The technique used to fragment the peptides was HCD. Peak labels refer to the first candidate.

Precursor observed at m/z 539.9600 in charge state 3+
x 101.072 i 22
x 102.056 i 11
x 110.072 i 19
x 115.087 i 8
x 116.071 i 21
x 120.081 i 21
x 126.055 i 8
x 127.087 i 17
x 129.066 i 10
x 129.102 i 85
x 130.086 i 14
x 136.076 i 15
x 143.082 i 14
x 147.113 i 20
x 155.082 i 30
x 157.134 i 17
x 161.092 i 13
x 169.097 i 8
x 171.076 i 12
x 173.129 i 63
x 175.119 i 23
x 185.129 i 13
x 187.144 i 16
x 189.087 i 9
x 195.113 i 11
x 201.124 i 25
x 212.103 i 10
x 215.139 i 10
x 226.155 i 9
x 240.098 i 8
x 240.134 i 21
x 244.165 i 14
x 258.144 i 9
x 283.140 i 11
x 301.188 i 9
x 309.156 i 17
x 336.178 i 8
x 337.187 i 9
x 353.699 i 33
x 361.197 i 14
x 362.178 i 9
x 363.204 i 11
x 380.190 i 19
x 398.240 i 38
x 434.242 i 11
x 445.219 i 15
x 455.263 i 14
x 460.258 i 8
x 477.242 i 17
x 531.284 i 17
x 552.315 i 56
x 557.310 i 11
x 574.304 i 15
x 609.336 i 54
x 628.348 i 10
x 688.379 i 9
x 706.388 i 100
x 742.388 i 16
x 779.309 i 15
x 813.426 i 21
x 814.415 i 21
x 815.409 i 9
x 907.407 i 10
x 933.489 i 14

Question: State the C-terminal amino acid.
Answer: K (lysine).

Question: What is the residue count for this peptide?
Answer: Its length is 19 residues.

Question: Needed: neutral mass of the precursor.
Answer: (m/z − 1.00728) × 3 = 1616.858 Da.

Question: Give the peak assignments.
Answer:
706.388 → y(8)
129.102 → y(1)-18
552.315 → y(6)
609.336 → y(7)
398.240 → y(4)
353.699 → y(8)^2+
155.082 → int GP
101.072 → a(2)
240.134 → int PAA
813.426 → b(10)
147.113 → y(1)
380.190 → b(5)
309.156 → int GGPP
127.087 → int GP-28
477.242 → b(6)
742.388 → b(9)
574.304 → b(7)
455.263 → y(5)
244.165 → y(2)
143.082 → int AA
130.086 → y(1)-17
434.242 → int PPPAA
363.204 → int PPPA
195.113 → int PP
283.140 → b(4)
557.310 → int PPPPPA
129.066 → b(2)
212.103 → int GGP
337.187 → int PPAA
226.155 → y(2)-18
301.188 → y(3)
115.087 → int AA-28
460.258 → int PPPPA
169.097 → int PA

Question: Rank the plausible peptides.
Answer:
1. AGGPPPPPAAVPGPGPGPK (90%)

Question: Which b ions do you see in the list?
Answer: b2, b4, b5, b6, b7, b9 and b10.